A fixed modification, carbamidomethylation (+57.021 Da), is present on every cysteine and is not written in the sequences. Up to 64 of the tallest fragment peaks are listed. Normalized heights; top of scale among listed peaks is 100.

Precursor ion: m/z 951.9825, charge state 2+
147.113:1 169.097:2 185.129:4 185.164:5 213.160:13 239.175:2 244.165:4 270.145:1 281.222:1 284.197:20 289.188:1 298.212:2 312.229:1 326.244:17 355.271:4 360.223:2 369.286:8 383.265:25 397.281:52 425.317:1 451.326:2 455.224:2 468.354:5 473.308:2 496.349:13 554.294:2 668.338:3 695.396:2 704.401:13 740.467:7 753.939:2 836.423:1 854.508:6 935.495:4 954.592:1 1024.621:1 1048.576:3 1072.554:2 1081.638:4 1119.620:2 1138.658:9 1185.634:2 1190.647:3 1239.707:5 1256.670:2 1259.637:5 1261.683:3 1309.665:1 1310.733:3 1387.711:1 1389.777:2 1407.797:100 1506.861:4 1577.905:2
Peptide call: SLDEAMALEDGDVTLVPK - weak, 45%; SLDEAMAIEDGDVTLVPK - weak, 45%
Labelled peaks under the best match:
  244.165 y2
  1185.634 y11
  1072.554 y10
  1256.670 y12
  1387.711 y13
  147.113 y1
Probable co-eluting peptide: IVIAVPATGGAVNPAVLAAAK [z=2] - b2 213.160, y3 289.188, b3 326.244, y4 360.223, b4 397.281, y5 473.308, b5 496.349, y8 740.467, y9 854.508, y12 1081.638, y13 1138.658, y14 1239.707, y15 1310.733, y16 1407.797, y17 1506.861, y18 1577.905

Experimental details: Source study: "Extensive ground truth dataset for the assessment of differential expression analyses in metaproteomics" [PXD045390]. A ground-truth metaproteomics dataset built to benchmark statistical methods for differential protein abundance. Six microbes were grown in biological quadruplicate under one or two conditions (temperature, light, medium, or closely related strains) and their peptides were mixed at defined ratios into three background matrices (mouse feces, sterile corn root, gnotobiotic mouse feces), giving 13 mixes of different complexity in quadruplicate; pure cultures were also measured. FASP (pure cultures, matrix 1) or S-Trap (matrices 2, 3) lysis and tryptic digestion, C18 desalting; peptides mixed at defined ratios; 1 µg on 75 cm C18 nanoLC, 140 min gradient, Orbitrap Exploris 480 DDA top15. Protease used: trypsin. Instrument = Orbitrap Exploris 480; fragmentation = HCD.